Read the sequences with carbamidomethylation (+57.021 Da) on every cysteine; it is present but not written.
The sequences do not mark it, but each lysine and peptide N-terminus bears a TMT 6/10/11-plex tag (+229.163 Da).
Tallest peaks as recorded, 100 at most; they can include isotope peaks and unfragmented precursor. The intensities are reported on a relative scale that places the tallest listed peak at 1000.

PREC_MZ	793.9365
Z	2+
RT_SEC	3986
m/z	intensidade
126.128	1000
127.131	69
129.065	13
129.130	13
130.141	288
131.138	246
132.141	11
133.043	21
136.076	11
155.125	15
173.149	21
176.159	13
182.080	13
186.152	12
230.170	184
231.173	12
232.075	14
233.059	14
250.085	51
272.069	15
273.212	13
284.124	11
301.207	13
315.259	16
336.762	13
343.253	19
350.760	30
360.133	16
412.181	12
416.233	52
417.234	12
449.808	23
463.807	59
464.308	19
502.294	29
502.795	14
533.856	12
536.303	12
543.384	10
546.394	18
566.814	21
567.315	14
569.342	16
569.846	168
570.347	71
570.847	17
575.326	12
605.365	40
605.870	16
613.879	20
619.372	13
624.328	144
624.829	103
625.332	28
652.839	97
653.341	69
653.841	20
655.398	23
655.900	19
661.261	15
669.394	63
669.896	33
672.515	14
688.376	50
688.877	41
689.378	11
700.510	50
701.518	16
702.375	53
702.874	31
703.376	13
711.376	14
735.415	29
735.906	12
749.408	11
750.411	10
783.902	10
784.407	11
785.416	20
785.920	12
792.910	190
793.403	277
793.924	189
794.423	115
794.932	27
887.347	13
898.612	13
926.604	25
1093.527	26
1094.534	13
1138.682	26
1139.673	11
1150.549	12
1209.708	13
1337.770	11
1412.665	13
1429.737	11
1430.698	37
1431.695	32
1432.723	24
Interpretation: LKPEPDAQCA
Chance of being right: 99%
Modified residues: only the fixed ones | Molecular formula: C63[13C]8H117N15[15N]2O21S | Calculated monoisotopic mass: 1585.8540 Da | Precursor mass error: +2.8 ppm | Bond coverage: 7 of 9 | Neutral mass: 1585.858 Da | Peptide ends: one end was not made by the enzyme | Order taken from the database: P3-E4, P5-D6
Peak labels:
reporter ion: 126.128
reporter ion: 127.131
reporter ion: 129.130
reporter ion: 130.141
reporter ion: 131.138
reporter ion M+1: 132.141
imm(C(cam)): 133.043
tag ion: 230.170
tag ion M+1: 231.173
y2-H2O: 232.075
y2: 250.085
PDA internal: 284.124
a1: 315.259
b1: 343.253
y3-H2O: 360.133
PDAQ internal: 412.181
b6²⁺: 569.846
b6²⁺ M+1: 570.347
b6²⁺ M+2: 570.847
b7²⁺: 605.365
b7²⁺ M+1: 605.870
y6: 661.261
b8²⁺: 669.394
b8²⁺ M+1: 669.896
a2: 672.515
b2: 700.510
b2 M+1: 701.518
b9²⁺: 749.408
precursor-NH3²⁺: 785.416
precursor-NH3²⁺ M+1: 785.920
y8: 887.347
a4: 898.612
b4: 926.604
b6: 1138.682
b7: 1209.708
b8: 1337.770

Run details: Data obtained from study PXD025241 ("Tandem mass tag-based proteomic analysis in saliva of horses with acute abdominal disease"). organism=Equus caballus. Saliva collected by Salivette; acetone precipitation, DTT reduction, iodoacetamide alkylation, trypsin digestion, TMT 6-plex labelling with pooled internal standard; nano-LC (UltiMate 3000 RSLCnano) with Q Exactive Plus MS/MS. Sample details: material: saliva; mixed conditions: acute abdominal disease and healthy horses with pooled internal standard. The peptides come from proteins digested with trypsin. Spectra were acquired on Q Exactive Plus.